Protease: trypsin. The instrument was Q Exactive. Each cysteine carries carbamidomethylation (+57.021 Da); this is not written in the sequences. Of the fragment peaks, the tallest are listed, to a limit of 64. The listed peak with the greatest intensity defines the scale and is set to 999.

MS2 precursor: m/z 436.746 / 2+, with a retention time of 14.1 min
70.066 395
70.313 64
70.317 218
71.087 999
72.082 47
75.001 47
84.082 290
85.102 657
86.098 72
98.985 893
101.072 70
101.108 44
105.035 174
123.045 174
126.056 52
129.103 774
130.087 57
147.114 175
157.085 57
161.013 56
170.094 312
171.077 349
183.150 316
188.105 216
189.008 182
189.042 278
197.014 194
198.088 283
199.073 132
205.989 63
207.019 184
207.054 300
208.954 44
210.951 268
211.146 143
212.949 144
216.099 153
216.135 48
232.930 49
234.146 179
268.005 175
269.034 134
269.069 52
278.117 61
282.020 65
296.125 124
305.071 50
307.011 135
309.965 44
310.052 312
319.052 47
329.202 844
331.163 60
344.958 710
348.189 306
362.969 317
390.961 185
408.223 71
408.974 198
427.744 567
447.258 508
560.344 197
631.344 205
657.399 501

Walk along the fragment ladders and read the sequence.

Precursor m/z 436.746, charge 2+, neutral mass 871.477 Da.

With water plus a proton (19.018) as the starting point, the y ladder from the C-terminus reads:
y1 147.114: +128.096 = K
y2 234.146: +87.032 = S
y3 348.189: +114.043 = N
y4 447.258: +99.069 = V
y5 560.344: +113.086 = L/I
y6 657.399: +97.055 = P
Last y ion to whole peptide (MH+): 215.09 = a mass that would fit N + T, or Q + S

These singly charged ions give only part of the sequence: {215.09}PLVNSK. I and L are not distinguished.

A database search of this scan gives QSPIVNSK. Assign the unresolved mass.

Gap 215.09 -> QS (215.091)
The whole peptide comes to 871.476 Da, against 871.477 measured.

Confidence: 99%
Assignments: 329.202 y6(2+); 129.103 y1-18; 427.744 precursor-18(2+); 447.258 y4; 657.399 y6; 70.066 imm(P); 348.189 y3; 84.082 imm(K-17); 198.088 b2-18; 188.105 a2; 560.344 y5; 234.146 y2; 147.114 y1; 216.099 b2; 199.073 b2-17; 296.125 b3-17; 86.098 imm(L/I); 408.223 b4-18; 101.072 a1; 331.163 y3-17; 130.087 y1-17; 216.135 y2-18; 72.082 imm(V); 101.108 imm(K)